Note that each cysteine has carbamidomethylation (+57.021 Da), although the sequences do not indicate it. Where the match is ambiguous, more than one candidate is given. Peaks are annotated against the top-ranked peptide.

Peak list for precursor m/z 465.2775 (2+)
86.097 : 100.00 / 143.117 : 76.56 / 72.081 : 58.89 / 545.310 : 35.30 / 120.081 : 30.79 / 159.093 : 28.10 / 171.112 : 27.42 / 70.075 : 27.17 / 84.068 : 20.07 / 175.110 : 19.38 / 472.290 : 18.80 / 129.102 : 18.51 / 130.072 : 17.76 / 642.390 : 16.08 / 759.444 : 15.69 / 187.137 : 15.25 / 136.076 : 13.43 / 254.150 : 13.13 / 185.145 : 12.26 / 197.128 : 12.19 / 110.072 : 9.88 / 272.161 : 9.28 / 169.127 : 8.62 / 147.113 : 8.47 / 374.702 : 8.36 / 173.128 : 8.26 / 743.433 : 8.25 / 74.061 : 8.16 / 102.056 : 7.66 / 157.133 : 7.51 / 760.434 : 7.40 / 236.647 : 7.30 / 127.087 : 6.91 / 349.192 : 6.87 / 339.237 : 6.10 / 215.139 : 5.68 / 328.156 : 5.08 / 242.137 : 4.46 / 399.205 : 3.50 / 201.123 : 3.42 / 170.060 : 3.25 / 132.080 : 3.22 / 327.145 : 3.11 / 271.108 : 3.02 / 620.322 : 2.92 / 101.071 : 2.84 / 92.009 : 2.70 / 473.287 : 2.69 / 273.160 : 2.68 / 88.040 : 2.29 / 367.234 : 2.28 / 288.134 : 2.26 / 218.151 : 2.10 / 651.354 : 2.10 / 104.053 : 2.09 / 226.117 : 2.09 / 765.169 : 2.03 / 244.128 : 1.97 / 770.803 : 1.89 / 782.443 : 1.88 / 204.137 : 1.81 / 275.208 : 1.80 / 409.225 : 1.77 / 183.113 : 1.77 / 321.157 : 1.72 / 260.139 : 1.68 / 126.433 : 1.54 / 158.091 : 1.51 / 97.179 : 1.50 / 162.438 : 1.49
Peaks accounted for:
ion	m/z
y1 +K	147.113
y2 +A	218.151
y3 +M	349.192
y5 +PV	545.310
y5++	273.160
y7 +TI	759.444
b2 +AV	171.112
b3 +T	272.161
y1-H2O	129.102
y2-NH3	201.123
b3-H2O	254.150
b4-H2O	367.234
a2	143.117
int. PV	197.128
int. TI	215.139
int. PVMA	399.205
imm. V	72.081
imm. T	74.061
imm. L/I	86.097
imm. M	104.053
Assignment: AVTIPVMAK, very strong
Formula: C42H76N10O11S
Explained intensity: 53%
Cleavages seen: 6 of 8
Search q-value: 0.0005
Precursor neutral mass: 928.540 Da

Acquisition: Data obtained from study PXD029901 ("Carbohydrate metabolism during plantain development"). Source species: Musa AAB Group. Sample details: material: fruit pulp; extract: phenol extraction, ammonium acetate precipitation, tryptic digest. Enzymatic digestion was performed using trypsin. Source instrument: Q Exactive.